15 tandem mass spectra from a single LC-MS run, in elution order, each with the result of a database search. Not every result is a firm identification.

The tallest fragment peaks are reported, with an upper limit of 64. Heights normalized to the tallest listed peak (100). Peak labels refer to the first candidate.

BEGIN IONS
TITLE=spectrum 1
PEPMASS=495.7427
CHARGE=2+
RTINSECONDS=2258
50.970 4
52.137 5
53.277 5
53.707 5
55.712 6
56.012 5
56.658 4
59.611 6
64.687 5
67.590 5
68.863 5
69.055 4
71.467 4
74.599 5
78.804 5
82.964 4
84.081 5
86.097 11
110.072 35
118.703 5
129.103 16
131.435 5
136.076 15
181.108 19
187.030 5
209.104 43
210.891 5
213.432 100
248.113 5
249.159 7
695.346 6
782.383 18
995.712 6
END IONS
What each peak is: {"y5": 695.346, "y6": 782.383, "b2": 209.104, "a2": 181.108, "imm. H": 110.072}
Suggested sequence: HASPEFFR
Certainty: 90%
Other candidates: n/a

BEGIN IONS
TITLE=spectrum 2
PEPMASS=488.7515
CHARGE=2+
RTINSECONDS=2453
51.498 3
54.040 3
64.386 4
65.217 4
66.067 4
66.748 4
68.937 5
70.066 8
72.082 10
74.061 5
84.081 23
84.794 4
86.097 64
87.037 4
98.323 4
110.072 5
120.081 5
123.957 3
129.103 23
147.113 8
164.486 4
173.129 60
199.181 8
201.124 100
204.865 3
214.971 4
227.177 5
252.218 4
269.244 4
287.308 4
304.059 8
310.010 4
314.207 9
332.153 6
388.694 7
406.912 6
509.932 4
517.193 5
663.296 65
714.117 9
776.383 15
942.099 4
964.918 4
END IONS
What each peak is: {"y1": 147.113, "y5": 663.296, "y5^2": 332.153, "y6": 776.383, "y6^2": 388.694, "b2": 201.124, "b3": 314.207, "y1-H2O": 129.103, "a1": 74.061, "a2": 173.129, "PC(+57.02)C(+57.02)V internal": 517.193, "imm. P": 70.066, "imm. V": 72.082, "imm. K-NH3": 84.081, "imm. L/I": 86.097}
Suggested sequence: TVIPC(+57.02)C(+57.02)VK
Certainty: 75%
Other candidates: n/a

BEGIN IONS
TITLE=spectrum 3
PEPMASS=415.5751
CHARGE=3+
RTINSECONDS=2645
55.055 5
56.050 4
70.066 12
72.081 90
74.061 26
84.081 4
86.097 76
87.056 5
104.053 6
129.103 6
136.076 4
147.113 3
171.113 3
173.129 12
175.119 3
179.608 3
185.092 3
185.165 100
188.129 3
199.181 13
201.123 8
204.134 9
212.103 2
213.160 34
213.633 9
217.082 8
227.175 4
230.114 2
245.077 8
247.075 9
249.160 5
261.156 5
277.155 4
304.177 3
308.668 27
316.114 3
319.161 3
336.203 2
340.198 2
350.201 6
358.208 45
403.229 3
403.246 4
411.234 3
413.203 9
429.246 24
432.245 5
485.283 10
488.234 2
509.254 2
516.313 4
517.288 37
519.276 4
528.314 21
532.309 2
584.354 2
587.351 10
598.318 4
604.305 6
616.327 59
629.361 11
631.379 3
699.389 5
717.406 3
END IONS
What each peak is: {"y1": 147.113, "y1^2": 74.061, "y2": 204.134, "y3": 261.156, "y4": 358.208, "y4^2": 179.608, "y5": 429.246, "y6": 528.314, "y7": 629.361, "b2": 304.177, "b3": 403.246, "b4": 517.288, "b6": 717.406, "y1-H2O": 129.103, "y4-H2O": 340.198, "b6-H2O": 699.389, "b6-H2O^2": 350.201, "PGG internal": 212.103, "imm. P": 70.066, "imm. V": 72.081, "imm. K-NH3": 84.081, "imm. N": 87.056}
Suggested sequence: RFVNVTVAPGGK
Certainty: 99%
Other candidates: n/a
Probable second peptide in the scan: DEALLDR (2+, m/z 416.21): y1 175.119, b2 245.077, b3 316.114, y3 403.229, y4 516.313, y5 587.351

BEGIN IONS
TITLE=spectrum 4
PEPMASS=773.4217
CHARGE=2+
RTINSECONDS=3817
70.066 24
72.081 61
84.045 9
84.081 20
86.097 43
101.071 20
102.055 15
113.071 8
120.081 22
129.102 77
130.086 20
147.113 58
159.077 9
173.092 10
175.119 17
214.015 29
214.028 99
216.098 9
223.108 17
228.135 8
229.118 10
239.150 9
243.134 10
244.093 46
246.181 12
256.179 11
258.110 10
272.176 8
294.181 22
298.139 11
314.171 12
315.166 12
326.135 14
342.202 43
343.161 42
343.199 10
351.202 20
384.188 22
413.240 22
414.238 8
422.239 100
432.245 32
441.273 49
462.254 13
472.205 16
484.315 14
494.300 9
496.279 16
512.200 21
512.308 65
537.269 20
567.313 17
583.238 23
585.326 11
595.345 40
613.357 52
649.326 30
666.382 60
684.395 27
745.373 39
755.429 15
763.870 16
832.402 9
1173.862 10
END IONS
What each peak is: {"y1": 147.113, "y2": 294.181, "y3": 351.202, "y4": 422.239, "y5": 537.269, "b2": 256.179, "y1-H2O": 129.102, "y1-NH3": 130.086, "b2-NH3": 239.150, "DAG internal": 244.093, "EVI internal": 342.202, "VDAG internal": 343.161, "imm. V": 72.081, "imm. E-H2O": 84.045, "imm. K-NH3": 84.081, "imm. L/I": 86.097, "imm. Q": 101.071, "imm. E": 102.055, "imm. F": 120.081}
Suggested sequence: VRQEVINAVDAGFK
Certainty: 90%
Other candidates: n/a

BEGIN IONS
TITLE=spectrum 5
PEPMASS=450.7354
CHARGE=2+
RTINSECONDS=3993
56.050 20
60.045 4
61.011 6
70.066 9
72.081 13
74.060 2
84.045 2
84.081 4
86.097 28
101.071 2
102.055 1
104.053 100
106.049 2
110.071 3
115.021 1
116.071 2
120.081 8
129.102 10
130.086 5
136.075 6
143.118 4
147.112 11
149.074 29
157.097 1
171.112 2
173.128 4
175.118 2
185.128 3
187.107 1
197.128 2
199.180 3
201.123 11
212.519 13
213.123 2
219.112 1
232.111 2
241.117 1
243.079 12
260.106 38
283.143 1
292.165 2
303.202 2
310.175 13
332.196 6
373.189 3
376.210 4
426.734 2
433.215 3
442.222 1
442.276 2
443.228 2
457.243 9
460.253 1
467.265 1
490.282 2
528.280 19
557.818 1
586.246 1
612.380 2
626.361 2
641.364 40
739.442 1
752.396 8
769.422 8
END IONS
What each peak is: {"y1": 147.112, "y2": 310.175, "y3": 457.243, "y4": 528.280, "y5": 641.364, "y6": 769.422, "b2": 260.106, "b3": 373.189, "y1-H2O": 129.102, "y1-NH3": 130.086, "y2-H2O": 292.165, "y6-NH3": 752.396, "b2-NH3": 243.079, "a2": 232.111, "precursor-NH3^2": 442.222, "IA internal": 185.128, "AF internal": 219.112, "IAF internal": 332.196, "QIAF internal": 460.253, "imm. Q-NH3": 84.045, "imm. K-NH3": 84.081, "imm. L/I": 86.097, "imm. Q": 101.071, "imm. M": 104.053, "imm. F": 120.081, "imm. Y": 136.075}
Suggested sequence: MQIAFYK
Certainty: 99%
Other candidates: n/a

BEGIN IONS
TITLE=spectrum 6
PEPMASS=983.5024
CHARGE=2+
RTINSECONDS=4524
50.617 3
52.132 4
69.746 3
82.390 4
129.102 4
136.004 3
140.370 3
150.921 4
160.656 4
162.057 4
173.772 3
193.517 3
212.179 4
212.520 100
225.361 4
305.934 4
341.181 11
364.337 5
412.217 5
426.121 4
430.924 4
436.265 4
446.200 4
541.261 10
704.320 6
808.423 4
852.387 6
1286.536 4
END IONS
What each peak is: {"y8": 852.387, "b3": 341.181, "b4": 412.217, "b5": 541.261, "b6": 704.320, "y1-H2O": 129.102}
Suggested sequence: PDKAEYLLAINC(+57.02)GSSSIK
Certainty: 90%
Other candidates: n/a

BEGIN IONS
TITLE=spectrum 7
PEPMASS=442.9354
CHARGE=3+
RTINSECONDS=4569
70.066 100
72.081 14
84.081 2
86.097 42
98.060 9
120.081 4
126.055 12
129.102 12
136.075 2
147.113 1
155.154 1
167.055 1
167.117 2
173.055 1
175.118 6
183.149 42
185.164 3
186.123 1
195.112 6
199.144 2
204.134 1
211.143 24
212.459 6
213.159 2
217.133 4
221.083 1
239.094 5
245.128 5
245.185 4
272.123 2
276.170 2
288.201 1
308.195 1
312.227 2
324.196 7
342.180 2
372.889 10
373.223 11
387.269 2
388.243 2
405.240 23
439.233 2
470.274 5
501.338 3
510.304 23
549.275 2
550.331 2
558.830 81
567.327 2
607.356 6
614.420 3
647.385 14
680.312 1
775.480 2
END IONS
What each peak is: {"y1": 175.118, "y2": 288.201, "y3": 387.269, "y4": 550.331, "y5": 647.385, "y5^2": 324.196, "y6": 775.480, "y6^2": 388.243, "y8^2": 510.304, "y9^2": 558.830, "y9^3": 372.889, "y10^2": 607.356, "y10^3": 405.240, "b2": 211.143, "b3": 308.195, "a2": 183.149, "PP-CO internal": 167.117, "VL-CO internal": 185.164, "PP internal": 195.112, "VL internal": 213.159, "PF-CO internal": 217.133, "PF internal": 245.128, "FK internal": 276.170, "PPF internal": 342.180, "PFK internal": 373.223, "PPPF internal": 439.233, "PPFK internal": 470.274, "PPPFK internal": 567.327, "imm. P": 70.066, "imm. V": 72.081, "imm. K-NH3": 84.081, "imm. L/I": 86.097, "imm. F": 120.081, "imm. Y": 136.075}
Suggested sequence: LPPPFKPYVLR
Certainty: 99%
Other candidates: n/a

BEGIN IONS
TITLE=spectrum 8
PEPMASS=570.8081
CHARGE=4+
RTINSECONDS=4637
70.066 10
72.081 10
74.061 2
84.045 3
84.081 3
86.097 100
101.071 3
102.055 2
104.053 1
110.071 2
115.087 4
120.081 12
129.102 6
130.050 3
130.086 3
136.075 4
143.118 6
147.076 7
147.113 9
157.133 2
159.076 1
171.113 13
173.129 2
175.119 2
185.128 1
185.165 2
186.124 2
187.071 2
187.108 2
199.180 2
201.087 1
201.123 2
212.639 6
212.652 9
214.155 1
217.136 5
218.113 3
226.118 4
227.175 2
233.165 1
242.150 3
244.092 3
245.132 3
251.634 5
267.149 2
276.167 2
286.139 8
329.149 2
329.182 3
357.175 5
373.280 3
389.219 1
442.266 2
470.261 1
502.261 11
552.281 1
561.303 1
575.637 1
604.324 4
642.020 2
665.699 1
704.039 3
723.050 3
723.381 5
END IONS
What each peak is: {"y1": 147.113, "y1^2": 74.061, "y3": 373.280, "y17^3": 604.324, "y18^3": 642.020, "y19^3": 665.699, "y20^3": 704.039, "y21^3": 723.050, "b2": 171.113, "b3": 286.139, "b4": 357.175, "b5": 470.261, "y1-H2O": 129.102, "y1-NH3": 130.086, "a2": 143.118, "a4": 329.182, "a5": 442.266, "AL-CO internal": 157.133, "TG internal": 159.076, "AL internal": 185.128, "DA internal": 187.071, "LL-CO internal": 199.180, "LL internal": 227.175, "GDA internal": 244.092, "imm. P": 70.066, "imm. K-NH3": 84.081, "imm. L/I": 86.097, "y21^3 13C": 723.381}
Suggested sequence: LGDALAARPDLC(+57.02)ATGRPGDLLK
Certainty: 90%
Other candidates: n/a

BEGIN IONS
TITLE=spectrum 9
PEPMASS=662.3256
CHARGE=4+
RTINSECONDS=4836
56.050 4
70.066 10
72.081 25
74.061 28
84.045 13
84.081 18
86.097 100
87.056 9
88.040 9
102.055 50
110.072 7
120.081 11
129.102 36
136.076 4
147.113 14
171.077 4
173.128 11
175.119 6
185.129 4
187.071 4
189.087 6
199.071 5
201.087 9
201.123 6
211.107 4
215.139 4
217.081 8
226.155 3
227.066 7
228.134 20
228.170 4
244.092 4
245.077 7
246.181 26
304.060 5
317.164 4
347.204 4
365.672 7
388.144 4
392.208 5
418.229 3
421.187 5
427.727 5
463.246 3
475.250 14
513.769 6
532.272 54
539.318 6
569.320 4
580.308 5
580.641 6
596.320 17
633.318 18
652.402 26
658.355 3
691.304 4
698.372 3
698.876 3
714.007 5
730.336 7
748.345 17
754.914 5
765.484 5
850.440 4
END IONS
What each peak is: {"y1": 147.113, "y1^2": 74.061, "y2": 246.181, "y4": 418.229, "y5": 475.250, "y6": 532.272, "y7": 633.318, "y7^2": 317.164, "y8": 748.345, "b2": 226.155, "b5": 539.318, "b6": 652.402, "b7": 765.484, "y1-H2O": 129.102, "y2-H2O": 228.170, "y8-H2O": 730.336, "y8-H2O^2": 365.672, "b10-H2O^2": 569.320, "AI internal": 185.129, "DA internal": 187.071, "DT-CO internal": 189.087, "DT-H2O internal": 199.071, "EA internal": 201.087, "DT internal": 217.081, "ED-H2O internal": 227.066, "LN internal": 228.134, "NE internal": 244.092, "ED internal": 245.077, "imm. P": 70.066, "imm. V": 72.081, "imm. E-H2O": 84.045, "imm. K-NH3": 84.081, "imm. L/I": 86.097, "imm. N": 87.056, "imm. D": 88.040, "imm. E": 102.055, "imm. F": 120.081}
Suggested sequence: KPIEAILNEFKGNEDAEDTGGGDVK
Certainty: 90%
Other candidates: n/a

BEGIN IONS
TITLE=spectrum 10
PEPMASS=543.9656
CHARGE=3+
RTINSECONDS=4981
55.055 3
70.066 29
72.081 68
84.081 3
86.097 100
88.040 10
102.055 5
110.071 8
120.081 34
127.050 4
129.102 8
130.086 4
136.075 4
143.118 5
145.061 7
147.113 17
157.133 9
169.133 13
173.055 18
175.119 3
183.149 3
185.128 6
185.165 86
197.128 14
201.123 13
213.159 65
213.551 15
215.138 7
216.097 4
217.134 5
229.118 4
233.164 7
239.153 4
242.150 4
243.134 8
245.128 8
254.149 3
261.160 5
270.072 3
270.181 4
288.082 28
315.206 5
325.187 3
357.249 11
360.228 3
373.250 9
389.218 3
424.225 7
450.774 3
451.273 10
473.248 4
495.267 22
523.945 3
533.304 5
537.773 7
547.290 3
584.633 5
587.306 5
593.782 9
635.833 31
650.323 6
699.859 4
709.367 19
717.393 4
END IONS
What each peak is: {"y1": 147.113, "y3": 357.249, "y7": 717.393, "y10^2": 537.773, "y11^2": 587.306, "y12^2": 635.833, "y12^3": 424.225, "y13^2": 709.367, "y13^3": 473.248, "b2": 213.159, "b3": 360.228, "y1-H2O": 129.102, "y1-NH3": 130.086, "a2": 185.165, "PV-CO internal": 169.133, "PV internal": 197.128, "FP-CO internal": 217.134, "LF-CO internal": 233.164, "FP internal": 245.128, "PVG internal": 254.149, "LF internal": 261.160, "imm. P": 70.066, "imm. V": 72.081, "imm. K-NH3": 84.081, "imm. L/I": 86.097, "imm. H": 110.071, "imm. F": 120.081, "imm. Y": 136.075}
Suggested sequence: VLFPVGYHATGMPIK
Certainty: 99%
Other candidates: n/a

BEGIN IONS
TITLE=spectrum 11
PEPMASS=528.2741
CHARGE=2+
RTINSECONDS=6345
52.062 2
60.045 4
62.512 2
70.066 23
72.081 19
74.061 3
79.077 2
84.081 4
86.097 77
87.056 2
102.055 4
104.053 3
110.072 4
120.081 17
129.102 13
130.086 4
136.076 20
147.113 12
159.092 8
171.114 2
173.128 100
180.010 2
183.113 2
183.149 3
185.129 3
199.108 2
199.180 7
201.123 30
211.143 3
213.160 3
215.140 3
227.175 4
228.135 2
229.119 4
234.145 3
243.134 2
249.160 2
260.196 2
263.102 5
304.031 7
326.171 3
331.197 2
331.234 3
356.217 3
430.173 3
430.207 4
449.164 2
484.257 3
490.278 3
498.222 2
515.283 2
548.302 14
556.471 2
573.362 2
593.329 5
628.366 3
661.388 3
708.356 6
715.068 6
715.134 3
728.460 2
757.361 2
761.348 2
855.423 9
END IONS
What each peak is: {"y1": 147.113, "y2": 260.196, "y3": 331.234, "y5": 593.329, "y6": 708.356, "y7": 855.423, "b2": 201.123, "y1-H2O": 129.102, "y1-NH3": 130.086, "b2-H2O": 183.113, "a1": 60.045, "a2": 173.128, "AI internal": 185.129, "FD internal": 263.102, "DFDA internal": 449.164, "imm. K-NH3": 84.081, "imm. L/I": 86.097, "imm. F": 120.081}
Suggested sequence: SIFDFDAIK
Certainty: 99%
Other candidates: n/a

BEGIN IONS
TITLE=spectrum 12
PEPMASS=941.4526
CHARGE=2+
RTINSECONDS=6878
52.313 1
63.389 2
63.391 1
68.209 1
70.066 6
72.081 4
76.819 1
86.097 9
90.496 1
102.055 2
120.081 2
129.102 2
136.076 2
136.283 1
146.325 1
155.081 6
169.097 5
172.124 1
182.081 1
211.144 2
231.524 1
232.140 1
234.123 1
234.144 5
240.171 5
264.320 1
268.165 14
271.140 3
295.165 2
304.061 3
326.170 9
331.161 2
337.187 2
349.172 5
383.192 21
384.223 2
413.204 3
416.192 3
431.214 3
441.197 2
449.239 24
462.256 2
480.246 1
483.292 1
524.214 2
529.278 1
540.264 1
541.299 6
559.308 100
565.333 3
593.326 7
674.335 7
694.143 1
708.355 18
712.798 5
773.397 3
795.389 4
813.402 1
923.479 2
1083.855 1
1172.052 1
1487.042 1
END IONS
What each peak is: {"y3": 462.256, "y4": 559.308, "y5": 674.335, "y4-H2O": 541.299, "imm. P": 70.066, "imm. L/I": 86.097, "imm. F": 120.081}
Suggested sequence: IGRGIGMGDGFM(+15.99)DPMRR
Certainty: 40%
Other candidates: IGRGIGM(+15.99)GDGFMDPMRR 20%

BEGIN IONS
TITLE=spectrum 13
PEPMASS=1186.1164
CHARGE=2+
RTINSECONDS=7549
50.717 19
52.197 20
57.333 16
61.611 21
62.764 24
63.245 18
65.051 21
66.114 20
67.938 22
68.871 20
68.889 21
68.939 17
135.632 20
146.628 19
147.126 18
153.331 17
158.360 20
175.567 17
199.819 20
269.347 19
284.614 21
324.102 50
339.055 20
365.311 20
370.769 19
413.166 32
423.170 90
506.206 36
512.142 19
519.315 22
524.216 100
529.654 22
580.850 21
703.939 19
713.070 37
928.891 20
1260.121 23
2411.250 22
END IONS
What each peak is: {"y5": 519.315, "b2": 324.102, "b3": 423.170, "b4": 524.216, "b4-H2O": 506.206, "PEGE internal": 413.166}
Suggested sequence: C(+57.02)YVTPEGEPALPGPTGLLATLSK
Certainty: 60%
Other candidates: n/a

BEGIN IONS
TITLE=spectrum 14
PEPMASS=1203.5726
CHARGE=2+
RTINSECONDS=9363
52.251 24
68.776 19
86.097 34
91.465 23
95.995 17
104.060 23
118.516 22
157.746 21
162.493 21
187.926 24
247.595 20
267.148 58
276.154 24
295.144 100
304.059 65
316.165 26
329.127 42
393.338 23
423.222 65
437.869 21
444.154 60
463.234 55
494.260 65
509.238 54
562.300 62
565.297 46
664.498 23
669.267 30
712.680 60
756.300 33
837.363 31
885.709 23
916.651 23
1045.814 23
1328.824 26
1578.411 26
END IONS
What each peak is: {"y2": 276.154, "y3": 423.222, "y4": 494.260, "y5": 565.297, "b2": 295.144, "b4": 509.238, "b5": 669.267, "b6": 756.300, "b7-H2O": 837.363, "a2": 267.148, "imm. L/I": 86.097}
Suggested sequence: FFVDC(+57.02)SVPVNDSVFDLAAFEK
Certainty: 90%
Other candidates: n/a

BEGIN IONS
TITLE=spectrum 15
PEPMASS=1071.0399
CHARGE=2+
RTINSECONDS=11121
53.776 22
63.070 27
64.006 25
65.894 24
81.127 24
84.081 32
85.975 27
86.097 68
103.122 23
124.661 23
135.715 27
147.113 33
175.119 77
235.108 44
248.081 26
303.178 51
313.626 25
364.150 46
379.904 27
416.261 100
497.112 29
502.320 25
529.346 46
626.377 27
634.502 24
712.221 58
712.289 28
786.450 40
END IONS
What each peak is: {"y1": 175.119, "y2": 303.178, "y3": 416.261, "y4": 529.346, "y6": 786.450, "b2": 235.108, "b3": 364.150, "imm. L/I": 86.097}
Suggested sequence: AYEYESSVAELIQEILQR
Certainty: 90%
Other candidates: n/a

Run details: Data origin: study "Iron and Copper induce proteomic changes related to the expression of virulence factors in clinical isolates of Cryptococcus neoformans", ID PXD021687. The sample was taken from Cryptococcus neoformans VNI. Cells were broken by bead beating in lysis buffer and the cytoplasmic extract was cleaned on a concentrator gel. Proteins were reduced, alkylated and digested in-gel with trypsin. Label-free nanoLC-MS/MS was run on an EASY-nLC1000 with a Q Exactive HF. Enzyme: trypsin. The spectra were recorded on Q Exactive HF.